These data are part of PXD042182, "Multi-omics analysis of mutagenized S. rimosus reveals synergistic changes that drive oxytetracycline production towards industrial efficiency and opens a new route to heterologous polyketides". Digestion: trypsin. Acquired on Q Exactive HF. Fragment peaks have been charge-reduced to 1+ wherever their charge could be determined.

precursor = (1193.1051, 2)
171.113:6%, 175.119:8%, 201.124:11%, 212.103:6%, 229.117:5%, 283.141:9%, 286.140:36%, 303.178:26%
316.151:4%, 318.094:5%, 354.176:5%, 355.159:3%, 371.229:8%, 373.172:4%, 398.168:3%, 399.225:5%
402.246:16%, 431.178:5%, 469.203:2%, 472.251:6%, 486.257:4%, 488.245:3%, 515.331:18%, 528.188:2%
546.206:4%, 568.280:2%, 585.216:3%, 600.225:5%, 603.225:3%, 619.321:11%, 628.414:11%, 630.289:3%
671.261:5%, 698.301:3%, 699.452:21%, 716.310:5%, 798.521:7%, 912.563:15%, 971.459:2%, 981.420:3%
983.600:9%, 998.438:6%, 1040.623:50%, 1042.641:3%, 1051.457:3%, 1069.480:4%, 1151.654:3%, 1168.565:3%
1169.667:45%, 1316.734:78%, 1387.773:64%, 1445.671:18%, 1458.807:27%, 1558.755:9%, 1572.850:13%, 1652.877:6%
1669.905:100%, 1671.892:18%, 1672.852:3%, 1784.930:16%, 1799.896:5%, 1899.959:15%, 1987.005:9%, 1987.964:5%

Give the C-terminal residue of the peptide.
Arginine (R)

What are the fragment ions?
  171.113 b2
  175.119 y1
  201.124 internal IS
  212.103 internal PN
  229.117 internal ID
  283.141 internal PNA
  286.140 b3
  303.178 y3
  316.151 internal DIS
  318.094 internal SDD
  354.176 internal PNAA
  371.229 a4
  398.168 internal DPNA
  399.225 b4
  402.246 y4
  431.178 internal DISD
  486.257 b5
  515.331 y5
  628.414 y6
  630.289 internal PNAAFE
  698.301 b7-H2O
  699.452 y7
  716.310 b7
  798.521 y8
  912.563 y9
  981.420 b10-NH3
  983.600 y10
  998.438 b10
  1040.623 y11
  1069.480 b11
  1151.654 y12-H2O
  1169.667 y12
  1316.734 y13
  1387.773 y14
  1458.807 y15
  1572.850 y16
  1652.877 y17-NH3
  1669.905 y17
  1784.930 y18
  1899.959 y19
  1987.005 y20

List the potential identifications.
  GIDISDDPNAAFEGANVALLVGAR (0.99)

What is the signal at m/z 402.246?
The signal at m/z 402.246 corresponds to y4, namely the last 4 residues (VGAR), charge 1+.

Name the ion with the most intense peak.
The signal at m/z 1669.905 corresponds to y17, namely the last 17 residues (PNAAFEGANVALLVGAR), charge 1+.

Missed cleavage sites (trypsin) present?
None.